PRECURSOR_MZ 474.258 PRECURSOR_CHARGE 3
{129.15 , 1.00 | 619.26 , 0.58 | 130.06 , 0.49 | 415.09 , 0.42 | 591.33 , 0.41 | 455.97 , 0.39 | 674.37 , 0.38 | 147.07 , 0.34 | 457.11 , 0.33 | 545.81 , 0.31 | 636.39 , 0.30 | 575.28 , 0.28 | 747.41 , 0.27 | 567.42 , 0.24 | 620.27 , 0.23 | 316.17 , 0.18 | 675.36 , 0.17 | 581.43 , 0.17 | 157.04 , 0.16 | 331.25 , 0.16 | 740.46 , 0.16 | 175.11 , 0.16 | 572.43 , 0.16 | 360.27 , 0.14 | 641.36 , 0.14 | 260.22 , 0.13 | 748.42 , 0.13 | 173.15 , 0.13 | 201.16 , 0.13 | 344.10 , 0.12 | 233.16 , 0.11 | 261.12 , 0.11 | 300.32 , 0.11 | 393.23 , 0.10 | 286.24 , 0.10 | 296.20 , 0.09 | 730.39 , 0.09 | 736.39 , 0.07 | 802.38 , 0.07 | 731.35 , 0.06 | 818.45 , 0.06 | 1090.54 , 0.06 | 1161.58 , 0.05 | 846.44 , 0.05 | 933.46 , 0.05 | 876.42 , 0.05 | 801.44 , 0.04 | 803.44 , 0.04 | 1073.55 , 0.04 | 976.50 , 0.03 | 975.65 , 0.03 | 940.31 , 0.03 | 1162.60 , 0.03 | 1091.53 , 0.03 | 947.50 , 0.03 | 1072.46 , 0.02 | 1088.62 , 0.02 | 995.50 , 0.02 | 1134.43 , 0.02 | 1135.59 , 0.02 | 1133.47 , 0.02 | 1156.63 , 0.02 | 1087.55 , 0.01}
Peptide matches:
* REWFKVEDAIK | 99%
Mods: none | Share of listed intensity explained: 55% | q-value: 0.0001
Annotated peaks:
{129.15 , 1.00 "a1" | 619.26 , 0.58 "b4" | 130.06 , 0.49 "unknown" | 415.09 , 0.42 "unknown" | 591.33 , 0.41 "a4" | 455.97 , 0.39 "unknown" | 674.37 , 0.38 "y6" | 147.07 , 0.34 "y1" | 457.11 , 0.33 "unknown" | 545.81 , 0.31 "b8++" | 636.39 , 0.30 "unknown" | 575.28 , 0.28 "y5" | 747.41 , 0.27 "b5" | 567.42 , 0.24 "unknown" | 620.27 , 0.23 "b4 13C" | 316.17 , 0.18 "unknown" | 675.36 , 0.17 "y6 13C" | 581.43 , 0.17 "b9++" | 157.04 , 0.16 "unknown" | 331.25 , 0.16 "y3" | 740.46 , 0.16 "unknown" | 175.11 , 0.16 "unknown" | 572.43 , 0.16 "b9-H2O++" | 360.27 , 0.14 "unknown" | 641.36 , 0.14 "unknown" | 260.22 , 0.13 "y2" | 748.42 , 0.13 "b5 13C" | 173.15 , 0.13 "unknown" | 201.16 , 0.13 "unknown" | 344.10 , 0.12 "unknown" | 233.16 , 0.11 "unknown" | 261.12 , 0.11 "unknown" | 300.32 , 0.11 "unknown" | 393.23 , 0.10 "y7-NH3++ or y7-H2O++" | 286.24 , 0.10 "b2" | 296.20 , 0.09 "unknown" | 730.39 , 0.09 "b5-NH3" | 736.39 , 0.07 "unknown" | 802.38 , 0.07 "y7" | 731.35 , 0.06 "unknown" | 818.45 , 0.06 "unknown" | 1090.54 , 0.06 "b8" | 1161.58 , 0.05 "b9" | 846.44 , 0.05 "b6" | 933.46 , 0.05 "unknown" | 876.42 , 0.05 "unknown" | 801.44 , 0.04 "unknown" | 803.44 , 0.04 "y7 13C" | 1073.55 , 0.04 "b8-NH3" | 976.50 , 0.03 "unknown" | 975.65 , 0.03 "b7" | 940.31 , 0.03 "unknown" | 1162.60 , 0.03 "b9 13C" | 1091.53 , 0.03 "b8 13C" | 947.50 , 0.03 "unknown" | 1072.46 , 0.02 "b8-H2O" | 1088.62 , 0.02 "unknown" | 995.50 , 0.02 "unknown" | 1134.43 , 0.02 "unknown" | 1135.59 , 0.02 "y9" | 1133.47 , 0.02 "unknown" | 1156.63 , 0.02 "unknown" | 1087.55 , 0.01 "unknown"}

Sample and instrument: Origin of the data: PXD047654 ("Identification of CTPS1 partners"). The biological source of the sample is Homo sapiens. The study asks which proteins associate with the CTP synthetase CTPS1. GFP-tagged CTPS1 or GFP alone was stably expressed in CTPS1-knockout HEK293T cells and pulled down with anti-GFP beads for interactor identification by LC-MS/MS, with four independent samples per bait. Experimental condition: strain: HEK293T; material: cells; extract: GFP-Trap immunoprecipitate, on-bead tryptic digest. The protease used was trypsin. The measurements used Orbitrap Fusion as the mass spectrometer and HCD for fragmentation. Expect fragment mass errors of up to 0.5 m/z.